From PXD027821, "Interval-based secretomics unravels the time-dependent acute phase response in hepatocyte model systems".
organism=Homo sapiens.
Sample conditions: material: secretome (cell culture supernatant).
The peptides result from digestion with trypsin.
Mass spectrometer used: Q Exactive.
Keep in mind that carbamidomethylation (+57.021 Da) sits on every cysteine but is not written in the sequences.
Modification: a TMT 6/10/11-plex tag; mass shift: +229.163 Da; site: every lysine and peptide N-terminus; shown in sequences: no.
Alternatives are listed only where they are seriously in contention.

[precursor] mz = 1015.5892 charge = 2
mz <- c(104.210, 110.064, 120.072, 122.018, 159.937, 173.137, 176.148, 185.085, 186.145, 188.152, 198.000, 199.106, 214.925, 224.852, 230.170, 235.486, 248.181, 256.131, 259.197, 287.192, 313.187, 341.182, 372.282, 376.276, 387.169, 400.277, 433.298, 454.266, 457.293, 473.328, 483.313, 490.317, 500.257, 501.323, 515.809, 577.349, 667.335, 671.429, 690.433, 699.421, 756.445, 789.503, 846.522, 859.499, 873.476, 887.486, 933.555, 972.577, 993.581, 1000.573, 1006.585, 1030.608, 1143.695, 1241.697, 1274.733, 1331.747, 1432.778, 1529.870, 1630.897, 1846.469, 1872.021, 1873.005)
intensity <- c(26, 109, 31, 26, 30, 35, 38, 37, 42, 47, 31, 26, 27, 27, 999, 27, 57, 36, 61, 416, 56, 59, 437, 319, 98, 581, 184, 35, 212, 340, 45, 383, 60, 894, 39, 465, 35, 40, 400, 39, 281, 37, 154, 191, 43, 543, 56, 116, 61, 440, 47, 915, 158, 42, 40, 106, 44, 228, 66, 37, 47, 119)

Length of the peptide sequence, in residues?
17 residues long.

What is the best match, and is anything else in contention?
{"GLTPTGMLPSGVLSGGK": "99%"}

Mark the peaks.
376.276 -> y1 | 433.298 -> y2 | 490.317 -> y3 | 577.349 -> y4 | 690.433 -> y5 | 789.503 -> y6 | 846.522 -> y7 | 933.555 -> y8 | 1030.608 -> y9 | 515.809 -> y9^2 | 1143.695 -> y10 | 1274.733 -> y11 | 1331.747 -> y12 | 1529.870 -> y14 | 1630.897 -> y15 | 287.192 -> b1 | 400.277 -> b2 | 501.323 -> b3 | 699.421 -> b5 | 756.445 -> b6 | 887.486 -> b7 | 1000.573 -> b8 | 483.313 -> b3-H2O | 259.197 -> a1 | 372.282 -> a2 | 473.328 -> a3 | 671.429 -> a5 | 972.577 -> a8 | 1006.585 -> precursor-H2O^2 | 199.106 -> internal TP | 256.131 -> internal PTG | 341.182 -> internal PSGV | 387.169 -> internal PTGM | 454.266 -> internal PSGVL | 500.257 -> internal PTGML | 230.170 -> cleaved tag

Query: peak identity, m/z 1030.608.
At m/z 1030.608 the ion is y9, which denotes the last 9 residues (PSGVLSGGK), charge 1+.

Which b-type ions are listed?
b1, b2, b3, b5, b6, b7 and b8.

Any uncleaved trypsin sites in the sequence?
Missed cleavages: none.

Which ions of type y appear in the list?
y1, y2, y3, y4, y5, y6, y7, y8, y9, y10, y11, y12, y14 and y15.